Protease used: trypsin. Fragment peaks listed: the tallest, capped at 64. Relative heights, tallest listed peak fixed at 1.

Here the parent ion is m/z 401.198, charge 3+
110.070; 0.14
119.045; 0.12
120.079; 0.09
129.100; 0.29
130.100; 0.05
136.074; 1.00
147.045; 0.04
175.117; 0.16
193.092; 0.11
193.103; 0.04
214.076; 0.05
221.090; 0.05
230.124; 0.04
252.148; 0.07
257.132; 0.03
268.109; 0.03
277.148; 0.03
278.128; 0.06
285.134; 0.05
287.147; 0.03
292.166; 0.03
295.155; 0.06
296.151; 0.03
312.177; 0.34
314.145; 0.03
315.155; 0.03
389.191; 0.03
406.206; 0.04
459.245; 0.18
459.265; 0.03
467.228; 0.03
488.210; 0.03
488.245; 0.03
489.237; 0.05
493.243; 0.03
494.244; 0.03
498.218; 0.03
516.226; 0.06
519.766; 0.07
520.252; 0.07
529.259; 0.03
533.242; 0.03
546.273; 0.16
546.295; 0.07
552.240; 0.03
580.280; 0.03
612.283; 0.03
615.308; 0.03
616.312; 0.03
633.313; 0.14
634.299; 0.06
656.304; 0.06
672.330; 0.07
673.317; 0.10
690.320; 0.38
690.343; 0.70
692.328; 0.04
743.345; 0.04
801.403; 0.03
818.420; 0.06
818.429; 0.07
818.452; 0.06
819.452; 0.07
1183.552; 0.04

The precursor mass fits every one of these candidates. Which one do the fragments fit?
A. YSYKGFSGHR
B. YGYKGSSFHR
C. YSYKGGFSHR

(B)
In terms of matched b and y ions, the counts are 3 for A, 13 for B and 5 for C.

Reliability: 99%
Identified fragments:
  110.07 H immonium
  120.08 F immonium
  136.07 Y immonium
  175.12 y1
  221.09 b2
  230.12 y3^2
  285.13 b5^2
  292.17 int. YK
  295.16 y2-NH3
  312.18 y2
  406.21 int. GYKG
  459.25 y3
  494.24 b4-H2O
  519.77 y9^2
  529.26 y4-NH3
  546.27 y4
  552.24 b5-NH3
  615.31 y5-H2O
  633.31 y5
  656.30 b6
  672.33 y6-H2O
  673.32 y6-NH3
  690.34 y6
  743.35 b7
  801.40 y7-NH3
  818.43 y7